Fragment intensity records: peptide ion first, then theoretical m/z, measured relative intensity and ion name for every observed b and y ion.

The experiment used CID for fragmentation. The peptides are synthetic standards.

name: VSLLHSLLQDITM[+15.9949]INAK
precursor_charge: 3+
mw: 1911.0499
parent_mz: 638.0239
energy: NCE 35
mz: [187.11, 218.15, 223.14, 275.67, 300.19, 319.19, 332.19, 347.18, 403.73, 413.28, 432.27, 445.28, 461.24, 496.30, 525.27, 550.33, 553.81, 581.81, 592.31, 610.36, 638.35, 660.88, 681.87, 693.36, 734.40, 750.40, 750.45, 790.94, 806.44, 847.96, 863.48, 863.53, 883.48, 907.00, 921.47, 991.59, 1049.53, 1106.62, 1162.61, 1219.70, 1320.75, 1362.73, 1467.79]
intensity: [18, 37, 2, 4, 1, 4, 108, 75, 70, 26, 48, 107, 72, 221, 260, 58, 625, 111, 245, 854, 2, 85, 19, 1000, 114, 90, 90, 141, 162, 244, 292, 292, 130, 66, 228, 95, 38, 132, 6, 52, 2, 3, 1]
ion: ["b2", "y2", "y4^2", "b5^2", "b3", "b6^2", "y3", "y6^2", "y7^2", "b4", "b8^2", "y4", "y8^2", "b9^2", "y9^2", "b5", "b10^2", "y10^2", "y5", "b11^2", "y11^2", "b12^2", "y12^2", "y6", "b13^2", "y13^2", "b7", "b14^2", "y7", "b15^2", "y15^2", "b8", "b16^2", "y16^2", "y8", "b9", "y9", "b10", "y10", "b11", "b12", "y12", "b13"]

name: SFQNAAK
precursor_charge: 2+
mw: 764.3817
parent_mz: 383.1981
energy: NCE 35
mz: [147.11, 218.15, 235.11, 266.15, 289.19, 339.68, 363.17, 403.23, 477.21, 531.29, 548.25, 619.28, 678.36]
intensity: [38, 31, 354, 13, 23, 52, 33, 129, 9, 1000, 29, 34, 11]
ion: ["y1", "y2", "b2", "y5^2", "y3", "y6^2", "b3", "y4", "b4", "y5", "b5", "b6", "y6"]

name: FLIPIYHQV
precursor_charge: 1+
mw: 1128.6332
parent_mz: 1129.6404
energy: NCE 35
mz: [374.24, 383.20, 546.27, 584.38, 747.44, 756.40, 869.49, 884.50, 1012.56]
intensity: [12, 80, 158, 4, 80, 1000, 109, 398, 524]
ion: ["b3", "y3", "y4", "b5", "b6", "y6", "y7", "b7", "b8"]

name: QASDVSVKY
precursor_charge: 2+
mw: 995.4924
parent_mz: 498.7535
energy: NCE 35
mz: [182.08, 200.10, 287.14, 298.18, 310.18, 402.16, 408.22, 409.24, 434.72, 496.28, 501.23, 588.26, 595.34, 687.33, 710.37, 797.40, 815.43, 868.44]
intensity: [405, 65, 17, 3, 1000, 43, 83, 197, 5, 1, 3, 16, 270, 154, 80, 296, 95, 20]
ion: ["y1", "b2", "b3", "y5^2", "y2", "b4", "b8^2", "y3", "y8^2", "y4", "b5", "b6", "y5", "b7", "y6", "y7", "b8", "y8"]

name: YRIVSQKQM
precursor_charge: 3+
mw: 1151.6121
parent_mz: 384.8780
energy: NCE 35
mz: [136.08, 150.06, 203.61, 217.13, 266.67, 267.64, 278.12, 310.18, 311.15, 320.17, 360.69, 374.21, 406.21, 417.23, 433.26, 438.26, 495.28, 502.29, 532.32, 534.27, 619.36, 621.30, 720.37, 747.41, 875.51]
intensity: [45, 145, 14, 23, 515, 110, 30, 385, 506, 49, 78, 223, 221, 20, 498, 97, 64, 1000, 402, 292, 68, 614, 3, 16, 75]
ion: ["imm. Y", "y1", "y3^2", "b3^2", "b4^2", "y4^2", "y2", "b5^2", "y5^2", "b2", "y6^2", "b6^2", "y3", "y7^2", "b3", "b7^2", "y8^2", "b8^2", "b4", "y4", "b5", "y5", "y6", "b6", "b7"]

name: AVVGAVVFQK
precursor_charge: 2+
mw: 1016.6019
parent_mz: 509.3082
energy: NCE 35
mz: [147.11, 171.11, 270.18, 275.17, 310.69, 327.20, 346.21, 398.24, 422.24, 424.26, 473.79, 497.31, 521.31, 596.38, 620.38, 691.41, 743.45, 748.44, 847.50, 871.50, 946.57]
intensity: [11, 164, 148, 27, 1, 68, 3, 167, 266, 1000, 22, 193, 257, 210, 242, 135, 49, 576, 567, 107, 1]
ion: ["y1", "b2", "b3", "y2", "y5^2", "b4", "y6^2", "b5", "y3", "y8^2", "y9^2", "b6", "y4", "b7", "y5", "y6", "b8", "y7", "y8", "b9", "y9"]

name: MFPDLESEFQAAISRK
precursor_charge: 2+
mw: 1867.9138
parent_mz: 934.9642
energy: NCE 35
mz: [279.12, 303.21, 376.17, 390.25, 491.20, 503.33, 525.29, 568.81, 574.37, 604.28, 633.33, 645.40, 689.87, 733.32, 747.38, 773.46, 795.91, 820.35, 861.91, 869.44, 920.53, 949.40, 1049.57, 1096.47, 1136.61, 1224.52, 1265.65, 1295.56, 1366.60, 1378.73, 1479.68, 1493.76, 1566.71, 1590.81, 1722.82, 1737.88]
intensity: [7, 3, 2, 30, 7, 33, 4, 6, 58, 7, 5, 72, 160, 27, 16, 55, 1000, 9, 13, 69, 88, 14, 35, 14, 175, 15, 87, 10, 20, 38, 19, 23, 1, 61, 5, 1]
ion: ["b2", "y2", "b3", "y3", "b4", "y4", "y9^2", "y10^2", "y5", "b5", "y11^2", "y6", "y12^2", "b6", "y13^2", "y7", "y14^2", "b7", "b15^2", "y15^2", "y8", "b8", "y9", "b9", "y10", "b10", "y11", "b11", "b12", "y12", "b13", "y13", "b14", "y14", "b15", "y15"]

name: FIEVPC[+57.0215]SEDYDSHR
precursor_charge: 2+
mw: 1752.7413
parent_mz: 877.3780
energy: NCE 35
mz: [261.16, 390.20, 399.21, 461.19, 489.27, 514.24, 586.32, 633.25, 677.30, 682.78, 746.35, 792.33, 833.39, 921.37, 962.43, 1008.40, 1168.43, 1265.49, 1355.55, 1364.55, 1442.58, 1493.60, 1606.68]
intensity: [20, 125, 35, 65, 126, 60, 8, 308, 61, 245, 56, 59, 217, 16, 11, 44, 57, 1000, 11, 36, 15, 37, 18]
ion: ["b2", "b3", "y3", "y7^2", "b4", "y4", "b5", "y10^2", "y5", "y11^2", "b6", "y6", "b7", "y7", "b8", "y8", "y9", "y10", "b11", "y11", "b12", "y12", "y13"]

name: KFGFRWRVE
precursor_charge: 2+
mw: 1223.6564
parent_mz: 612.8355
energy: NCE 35
mz: [247.13, 276.17, 295.16, 333.19, 373.21, 403.23, 411.72, 475.25, 480.26, 489.77, 539.31, 548.79, 589.31, 636.36, 745.41, 822.44, 892.48, 949.50, 978.54, 1077.61, 1096.57]
intensity: [44, 59, 46, 17, 16, 70, 14, 135, 78, 860, 587, 1000, 394, 166, 27, 38, 18, 83, 29, 86, 43]
ion: ["y2", "b2", "y4^2", "b3", "y5^2", "y3", "b6^2", "y7^2", "b4", "b7^2", "b8^2", "y8^2", "y4", "b5", "y5", "b6", "y6", "y7", "b7", "b8", "y8"]

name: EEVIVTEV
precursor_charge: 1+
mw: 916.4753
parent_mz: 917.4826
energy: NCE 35
mz: [259.09, 348.18, 358.16, 447.24, 471.24, 560.33, 570.31, 659.40, 671.36, 788.44, 800.40]
intensity: [7, 23, 141, 81, 219, 95, 623, 39, 312, 1, 1000]
ion: ["b2", "y3", "b3", "y4", "b4", "y5", "b5", "y6", "b6", "y7", "b7"]

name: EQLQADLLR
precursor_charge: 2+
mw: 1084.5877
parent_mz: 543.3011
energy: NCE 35
mz: [175.12, 258.11, 288.20, 294.18, 358.21, 371.19, 401.29, 414.75, 478.78, 499.25, 516.31, 570.29, 587.35, 685.32, 715.41, 798.40, 828.49, 911.48, 956.55]
intensity: [151, 56, 285, 1, 36, 37, 226, 258, 9, 24, 510, 24, 1000, 14, 427, 14, 261, 24, 1]
ion: ["y1", "b2", "y2", "y5^2", "y6^2", "b3", "y3", "y7^2", "y8^2", "b4", "y4", "b5", "y5", "b6", "y6", "b7", "y7", "b8", "y8"]

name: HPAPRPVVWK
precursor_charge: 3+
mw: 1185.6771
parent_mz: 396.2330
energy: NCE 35
mz: [147.11, 202.11, 216.63, 235.12, 266.17, 280.16, 306.16, 328.68, 333.19, 378.22, 392.75, 403.21, 427.75, 432.26, 441.27, 476.79, 520.79, 525.32, 531.33, 559.31, 628.38, 656.36, 755.43, 854.50, 881.54, 952.57]
intensity: [19, 1, 1, 41, 1, 27, 4, 1, 20, 22, 1, 1, 24, 7, 40, 71, 73, 1000, 7, 1, 16, 1, 1, 9, 10, 1]
ion: ["y1", "b4^2", "y3^2", "b2", "y4^2", "b5^2", "b3", "b6^2", "y2", "b7^2", "y6^2", "b4", "b8^2", "y3", "y7^2", "y8^2", "b9^2", "y9^2", "y4", "b5", "y5", "b6", "b7", "b8", "y7", "y8"]